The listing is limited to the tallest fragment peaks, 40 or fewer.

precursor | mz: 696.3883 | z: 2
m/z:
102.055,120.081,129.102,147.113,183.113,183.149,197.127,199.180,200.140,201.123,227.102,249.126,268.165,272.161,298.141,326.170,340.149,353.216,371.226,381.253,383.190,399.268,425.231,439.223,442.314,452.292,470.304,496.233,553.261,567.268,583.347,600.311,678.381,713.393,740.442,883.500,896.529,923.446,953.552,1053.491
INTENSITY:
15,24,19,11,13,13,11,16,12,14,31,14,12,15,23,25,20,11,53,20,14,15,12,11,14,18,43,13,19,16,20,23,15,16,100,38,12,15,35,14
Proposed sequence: [-17.0265]-QVEVGGVPLQLNR [fairly confident, 90%]
Modified residues: cyclisation to pyroglutamate on the N-terminus
Elemental formula: C61H102N18O19
Mass error: +3.7 ppm
Backbone bonds with an ion: 5 of 12
Neutral mass: 1390.762 Da
Residues whose order the peaks leave open: Q1-E3, P8-R13
Peak identities:
mz,ion
740.442,y6
896.529,y8
953.552,y9
340.149,b3
439.223,b4
553.261,b6
183.113,a2
102.055,E immonium

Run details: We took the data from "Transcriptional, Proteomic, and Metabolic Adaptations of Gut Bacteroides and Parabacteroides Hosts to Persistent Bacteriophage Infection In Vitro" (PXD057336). Peptides were generated by digestion with trypsin. Measured on Orbitrap Exploris 480 (HCD).